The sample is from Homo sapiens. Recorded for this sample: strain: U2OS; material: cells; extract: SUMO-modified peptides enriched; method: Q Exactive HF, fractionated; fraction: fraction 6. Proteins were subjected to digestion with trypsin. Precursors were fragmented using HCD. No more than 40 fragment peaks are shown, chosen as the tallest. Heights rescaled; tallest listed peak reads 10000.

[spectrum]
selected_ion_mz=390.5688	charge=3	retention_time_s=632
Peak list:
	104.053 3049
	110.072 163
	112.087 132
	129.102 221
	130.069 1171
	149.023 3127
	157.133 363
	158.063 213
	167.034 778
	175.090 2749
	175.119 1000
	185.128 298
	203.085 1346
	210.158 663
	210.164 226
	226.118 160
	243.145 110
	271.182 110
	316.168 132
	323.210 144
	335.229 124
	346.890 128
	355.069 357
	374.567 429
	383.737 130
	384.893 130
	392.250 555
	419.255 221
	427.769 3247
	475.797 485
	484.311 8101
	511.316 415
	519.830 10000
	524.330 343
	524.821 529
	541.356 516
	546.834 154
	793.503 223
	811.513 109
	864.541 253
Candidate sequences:
1. MALANKPLRR | 0.99
Calculated mass: 1168.6863 Da
Mass error: -1.5 ppm
Share of listed intensity explained: 79%
Bonds covered: 7 of 9
Species: Homo sapiens
Order taken from the database: P7-R9
Explained peaks:
ion	m/z
y1 +R	175.119
y4 +PLR	541.356
y4++	271.182
y5++ +K	335.229
y6++ +N	392.250
y7++ +A	427.769
y8++ +L	484.311
y8+++	323.210
y9++ +A	519.830
y9+++	346.890
b2 +MA	203.085
b3 +L	316.168
y4-NH3	524.330
y6-NH3++	383.737
y7-NH3++	419.255
y8-NH3++	475.797
y9-NH3++	511.316
a2	175.090
p-NH3+++	384.893
int AL-CO	157.133
int AL	185.128
int NK	243.145
M immonium	104.053
R-NH3 immonium	112.087